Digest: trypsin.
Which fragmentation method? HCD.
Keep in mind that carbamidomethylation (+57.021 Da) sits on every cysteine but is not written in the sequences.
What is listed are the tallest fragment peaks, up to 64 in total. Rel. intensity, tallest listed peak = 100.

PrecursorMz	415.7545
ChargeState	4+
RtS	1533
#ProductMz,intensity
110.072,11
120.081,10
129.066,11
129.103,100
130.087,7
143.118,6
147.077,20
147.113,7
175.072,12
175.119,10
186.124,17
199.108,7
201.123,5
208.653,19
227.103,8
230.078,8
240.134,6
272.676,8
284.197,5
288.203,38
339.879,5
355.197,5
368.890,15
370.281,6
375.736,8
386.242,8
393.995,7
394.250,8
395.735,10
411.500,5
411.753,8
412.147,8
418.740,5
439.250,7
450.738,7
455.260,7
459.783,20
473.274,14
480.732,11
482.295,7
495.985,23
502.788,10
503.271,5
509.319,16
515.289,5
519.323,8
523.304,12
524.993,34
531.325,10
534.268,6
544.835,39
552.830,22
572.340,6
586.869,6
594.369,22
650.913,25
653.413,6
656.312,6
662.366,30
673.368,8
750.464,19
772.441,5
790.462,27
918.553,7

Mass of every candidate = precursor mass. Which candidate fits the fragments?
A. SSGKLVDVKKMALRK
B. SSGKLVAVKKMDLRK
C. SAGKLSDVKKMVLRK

B.

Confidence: very high
What each peak is: 147.113 = y1 | 208.653 = y3++ | 531.325 = y4 | 662.366 = y5 | 790.462 = y6 | 395.735 = y6++ | 918.553 = y7 | 459.783 = y7++ | 509.319 = y8++ | 339.879 = y8+++ | 544.835 = y9++ | 594.369 = y10++ | 650.913 = y11++ | 495.985 = y13+++ | 524.993 = y14+++ | 393.995 = y14++++ | 175.072 = b2 | 473.274 = b5 | 572.340 = b6 | 129.103 = y1-H2O | 130.087 = y1-NH3 | 455.260 = b5-H2O | 147.077 = a2 | 411.500 = parent-NH3++++ | 186.124 = int GK | 284.197 = int LVA | 386.242 = int SGKL | 394.250 = y14++++ M+1 | 411.753 = parent-NH3++++ M+1